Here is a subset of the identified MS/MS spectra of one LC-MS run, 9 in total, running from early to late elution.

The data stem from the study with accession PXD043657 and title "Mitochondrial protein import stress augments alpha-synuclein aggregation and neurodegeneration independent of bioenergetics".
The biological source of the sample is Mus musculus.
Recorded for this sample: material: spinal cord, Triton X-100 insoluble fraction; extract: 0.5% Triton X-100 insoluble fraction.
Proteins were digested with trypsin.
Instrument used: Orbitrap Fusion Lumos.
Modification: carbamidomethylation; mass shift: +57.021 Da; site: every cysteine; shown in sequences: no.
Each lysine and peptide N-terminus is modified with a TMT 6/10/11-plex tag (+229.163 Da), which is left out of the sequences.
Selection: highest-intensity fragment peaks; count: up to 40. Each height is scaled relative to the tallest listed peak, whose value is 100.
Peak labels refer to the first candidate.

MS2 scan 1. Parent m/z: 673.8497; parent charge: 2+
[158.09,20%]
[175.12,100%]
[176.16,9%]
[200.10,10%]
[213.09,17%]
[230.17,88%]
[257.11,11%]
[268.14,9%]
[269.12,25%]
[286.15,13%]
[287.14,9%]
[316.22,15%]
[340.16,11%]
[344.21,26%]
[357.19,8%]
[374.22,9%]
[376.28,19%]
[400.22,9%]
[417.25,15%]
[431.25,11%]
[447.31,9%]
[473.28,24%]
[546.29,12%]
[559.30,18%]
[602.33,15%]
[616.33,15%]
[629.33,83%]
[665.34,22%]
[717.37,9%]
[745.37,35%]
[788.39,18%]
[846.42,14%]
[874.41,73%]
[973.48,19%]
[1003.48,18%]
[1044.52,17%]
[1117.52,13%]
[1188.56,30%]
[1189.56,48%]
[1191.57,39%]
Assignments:
ion	m/z
y1-NH3	158.09
y1	175.12
internal AQ	200.10
cleaved tag	230.17
y2-NH3	286.15
a1	316.22
b1	344.21
y3-NH3	357.19
y3	374.22
b2	431.25
y4	473.28
b3	559.30
y5	602.33
b4	616.33
prec-NH3++	665.34
a5	717.37
b5	745.37
y7	788.39
a6	846.42
b6	874.41
b7	973.48
y9	1003.48
b8	1044.52
Assignment: NSQGEEVAQR
Probability: 99%

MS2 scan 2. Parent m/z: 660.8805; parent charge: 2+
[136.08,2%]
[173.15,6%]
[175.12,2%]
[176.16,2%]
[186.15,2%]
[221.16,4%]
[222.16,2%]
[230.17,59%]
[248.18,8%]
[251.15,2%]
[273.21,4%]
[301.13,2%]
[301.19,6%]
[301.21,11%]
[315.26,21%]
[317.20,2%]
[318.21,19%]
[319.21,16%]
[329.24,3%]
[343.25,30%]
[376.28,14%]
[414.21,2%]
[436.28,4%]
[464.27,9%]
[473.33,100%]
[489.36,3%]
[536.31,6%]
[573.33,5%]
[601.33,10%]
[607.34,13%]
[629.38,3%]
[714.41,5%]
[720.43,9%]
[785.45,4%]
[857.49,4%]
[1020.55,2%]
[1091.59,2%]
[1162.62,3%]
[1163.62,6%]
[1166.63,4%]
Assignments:
ion	m/z
immonium Y	136.08
cleaved tag	230.17
a1	273.21
b1	301.21
y1	376.28
internal YHL	414.21
a2	436.28
b2	464.27
y2	536.31
a3	573.33
b3	601.33
y3	607.34
b4	714.41
y4	720.43
b5	785.45
y5	857.49
y6	1020.55
Assignment: AYHLACK
Probability: 99%

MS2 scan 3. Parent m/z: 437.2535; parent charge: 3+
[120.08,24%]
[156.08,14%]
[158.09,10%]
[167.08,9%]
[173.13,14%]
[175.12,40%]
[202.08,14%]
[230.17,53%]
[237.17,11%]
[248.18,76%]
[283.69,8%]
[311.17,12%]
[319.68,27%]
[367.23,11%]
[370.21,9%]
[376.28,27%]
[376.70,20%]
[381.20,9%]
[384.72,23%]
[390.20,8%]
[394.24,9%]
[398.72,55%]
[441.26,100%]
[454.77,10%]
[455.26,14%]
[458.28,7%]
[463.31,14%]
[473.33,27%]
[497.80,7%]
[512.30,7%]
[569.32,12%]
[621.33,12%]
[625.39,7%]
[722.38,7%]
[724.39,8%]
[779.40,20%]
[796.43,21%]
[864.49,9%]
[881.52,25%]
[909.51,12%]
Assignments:
ion	m/z
cleaved tag	230.17
y2++	237.17
y1	376.28
y2	473.33
b4	722.38
Assignment: IESYDPK
Probability: 90%

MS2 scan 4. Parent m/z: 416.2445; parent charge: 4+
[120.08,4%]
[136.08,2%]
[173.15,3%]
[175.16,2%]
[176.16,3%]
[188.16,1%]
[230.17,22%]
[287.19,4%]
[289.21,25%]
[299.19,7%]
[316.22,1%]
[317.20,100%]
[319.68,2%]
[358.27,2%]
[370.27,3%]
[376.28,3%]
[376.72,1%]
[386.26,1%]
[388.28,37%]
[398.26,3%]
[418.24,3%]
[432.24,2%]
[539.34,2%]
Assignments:
ion	m/z
immonium F	120.08
immonium Y	136.08
cleaved tag	230.17
b3++	319.68
y1-H2O	358.27
y1	376.28
b5++	432.24
y2	539.34
Assignment: HRDPQLFYK
Probability: 90%

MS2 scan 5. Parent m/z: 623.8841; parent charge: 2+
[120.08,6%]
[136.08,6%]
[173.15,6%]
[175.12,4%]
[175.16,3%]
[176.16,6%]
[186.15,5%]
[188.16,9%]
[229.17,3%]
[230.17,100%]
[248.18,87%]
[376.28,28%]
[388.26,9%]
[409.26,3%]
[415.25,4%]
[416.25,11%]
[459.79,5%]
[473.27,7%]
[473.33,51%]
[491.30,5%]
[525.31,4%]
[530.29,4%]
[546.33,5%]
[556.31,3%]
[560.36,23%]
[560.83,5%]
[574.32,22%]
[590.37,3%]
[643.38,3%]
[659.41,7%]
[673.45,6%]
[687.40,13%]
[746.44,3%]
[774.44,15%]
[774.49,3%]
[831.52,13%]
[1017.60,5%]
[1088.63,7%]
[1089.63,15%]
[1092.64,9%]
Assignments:
ion	m/z
cleaved tag	230.17
y1	376.28
a1	388.26
b1	416.25
b2	473.27
y2	473.33
a3	546.33
b3-H2O	556.31
y3	560.36
b3	574.32
a4	659.41
y4	673.45
b4	687.40
a5	746.44
b5	774.44
y5	774.49
y6	831.52
Assignment: WGTISPK
Probability: 99%

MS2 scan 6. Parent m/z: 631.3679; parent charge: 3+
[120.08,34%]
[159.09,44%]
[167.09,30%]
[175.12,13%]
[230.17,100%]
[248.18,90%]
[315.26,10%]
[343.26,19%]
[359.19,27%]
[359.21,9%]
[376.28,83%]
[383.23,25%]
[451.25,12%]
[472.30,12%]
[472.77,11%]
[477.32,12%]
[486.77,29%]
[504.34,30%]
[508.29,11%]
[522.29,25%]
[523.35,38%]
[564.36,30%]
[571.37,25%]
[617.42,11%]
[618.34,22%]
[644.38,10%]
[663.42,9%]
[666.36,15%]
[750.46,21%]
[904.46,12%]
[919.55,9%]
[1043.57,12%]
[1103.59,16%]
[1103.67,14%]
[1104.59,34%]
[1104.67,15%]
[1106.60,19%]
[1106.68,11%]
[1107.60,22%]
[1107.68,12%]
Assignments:
ion	m/z
cleaved tag	230.17
b4++	359.19
y1	376.28
b6++	451.25
y2	477.32
b7++	486.77
b8++	522.29
y3	564.36
y4	663.42
y5	750.46
b8	1043.57
Assignment: SREDLAAAVSVSTK
Probability: 99%

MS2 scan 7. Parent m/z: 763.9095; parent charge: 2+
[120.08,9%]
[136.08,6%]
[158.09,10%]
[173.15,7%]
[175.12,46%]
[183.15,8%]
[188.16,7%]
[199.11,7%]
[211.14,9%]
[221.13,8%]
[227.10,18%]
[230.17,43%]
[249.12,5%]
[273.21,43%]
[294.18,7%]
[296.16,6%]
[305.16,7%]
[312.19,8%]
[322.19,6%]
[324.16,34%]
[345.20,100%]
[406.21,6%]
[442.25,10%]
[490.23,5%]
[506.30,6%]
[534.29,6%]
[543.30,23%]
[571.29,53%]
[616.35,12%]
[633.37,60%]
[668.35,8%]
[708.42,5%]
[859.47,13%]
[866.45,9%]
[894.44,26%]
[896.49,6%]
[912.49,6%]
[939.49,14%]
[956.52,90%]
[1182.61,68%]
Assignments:
ion	m/z
immonium F	120.08
y1-NH3	158.09
y1	175.12
internal PL-CO	183.15
internal PE-CO	199.11
internal PL	211.14
internal TF-CO	221.13
internal PE	227.10
cleaved tag	230.17
internal TF	249.12
internal PLT-H2O	294.18
y2-NH3	305.16
internal PLT	312.19
y2	322.19
internal PEP	324.16
b1	345.20
y3-NH3	406.21
b2	442.25
internal PPEPL	534.29
a3	543.30
b3	571.29
y5-NH3	616.35
y5	633.37
b4	668.35
y7	859.47
a6	866.45
b6	894.44
y8-NH3	939.49
y8	956.52
y10	1182.61
Assignment: DPEPPEPLTFR
Probability: 99%

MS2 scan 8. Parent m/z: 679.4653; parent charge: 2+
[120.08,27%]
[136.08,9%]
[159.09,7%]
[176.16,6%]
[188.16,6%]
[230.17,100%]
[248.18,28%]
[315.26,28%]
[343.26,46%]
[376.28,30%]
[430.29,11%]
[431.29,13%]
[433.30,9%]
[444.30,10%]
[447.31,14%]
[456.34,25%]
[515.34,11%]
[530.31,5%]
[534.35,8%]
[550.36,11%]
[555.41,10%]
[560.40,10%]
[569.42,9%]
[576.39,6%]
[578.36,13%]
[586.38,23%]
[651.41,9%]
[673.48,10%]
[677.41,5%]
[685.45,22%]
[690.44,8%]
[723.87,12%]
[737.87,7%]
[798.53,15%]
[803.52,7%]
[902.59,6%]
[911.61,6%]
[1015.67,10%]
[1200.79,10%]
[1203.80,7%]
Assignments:
ion	m/z
cleaved tag	230.17
a1	315.26
b1	343.26
y1	376.28
y2-NH3	430.29
b2	444.30
y2	447.31
b3	515.34
y3	560.40
b4	586.38
y4	673.48
b5	685.45
b6	798.53
b7	911.61
y8	1015.67
Assignment: LTAAVLLAK
Probability: 99%

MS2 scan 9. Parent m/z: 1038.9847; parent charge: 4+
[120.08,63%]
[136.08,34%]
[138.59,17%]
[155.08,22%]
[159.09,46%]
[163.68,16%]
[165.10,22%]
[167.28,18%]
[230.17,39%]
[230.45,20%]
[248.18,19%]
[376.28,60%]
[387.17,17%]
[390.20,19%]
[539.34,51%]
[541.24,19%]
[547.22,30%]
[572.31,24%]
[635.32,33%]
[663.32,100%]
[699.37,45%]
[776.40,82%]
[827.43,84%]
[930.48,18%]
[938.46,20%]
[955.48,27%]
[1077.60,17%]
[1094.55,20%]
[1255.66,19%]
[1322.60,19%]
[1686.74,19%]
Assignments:
ion	m/z
immonium F	120.08
immonium Y	136.08
internal PG	155.08
immonium W	159.09
cleaved tag	230.17
y1	376.28
internal WEA	387.17
b1	390.20
y2	539.34
internal PGWEA	541.24
internal PGYGGD	547.22
a3	635.32
b3	663.32
y3	699.37
b4	776.40
y5	827.43
b6	930.48
y6-NH3	938.46
y6	955.48
b10	1322.60
Assignment: CLCLPGYGGDLCDVGLHFCSPGWEAFQGACYK
Probability: 90%